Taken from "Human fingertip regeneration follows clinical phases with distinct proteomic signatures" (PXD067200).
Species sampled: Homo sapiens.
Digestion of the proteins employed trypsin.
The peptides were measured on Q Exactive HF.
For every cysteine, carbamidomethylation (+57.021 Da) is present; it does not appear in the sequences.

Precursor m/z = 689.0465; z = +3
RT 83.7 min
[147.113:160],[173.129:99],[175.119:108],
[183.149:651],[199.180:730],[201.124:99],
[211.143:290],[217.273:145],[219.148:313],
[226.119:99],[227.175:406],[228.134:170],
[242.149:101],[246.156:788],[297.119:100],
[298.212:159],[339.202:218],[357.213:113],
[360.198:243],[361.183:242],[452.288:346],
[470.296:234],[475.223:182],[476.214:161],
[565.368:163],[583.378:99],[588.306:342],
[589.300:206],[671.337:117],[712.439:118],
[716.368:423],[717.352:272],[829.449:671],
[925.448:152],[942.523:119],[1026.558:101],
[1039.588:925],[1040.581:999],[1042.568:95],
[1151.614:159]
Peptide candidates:
* IIAATIEN(deam)AQPILQIDNAR | more likely than not
* IIAATIENAQ(deam)PILQIDNAR | less likely
The fragments leave the site open.
Organism: Homo sapiens
Fragment ions, taking the likeliest candidate:
[147.113:160] [n/a],[173.129:99] [n/a],[175.119:108] [y1],
[183.149:651] [int. PI-CO],[199.180:730] [a2],[201.124:99] [n/a],
[211.143:290] [int. PI],[217.273:145] [n/a],[219.148:313] [n/a],
[226.119:99] [int. QP],[227.175:406] [b2],[228.134:170] [n/a],
[242.149:101] [int. LQ],[246.156:788] [y2],[297.119:100] [n/a],
[298.212:159] [b3],[339.202:218] [int. QPI],[357.213:113] [int. IAAT],
[360.198:243] [y3],[361.183:242] [n/a],[452.288:346] [b5-H2O],
[470.296:234] [b5],[475.223:182] [y4],[476.214:161] [n/a],
[565.368:163] [b6-H2O],[583.378:99] [b6],[588.306:342] [y5],
[589.300:206] [n/a],[671.337:117] [n/a],[712.439:118] [n/a],
[716.368:423] [y6],[717.352:272] [n/a],[829.449:671] [y7],
[925.448:152] [n/a],[942.523:119] [y8],[1026.558:101] [b10],
[1039.588:925] [y9],[1040.581:999] [n/a],[1042.568:95] [n/a],
[1151.614:159] [n/a]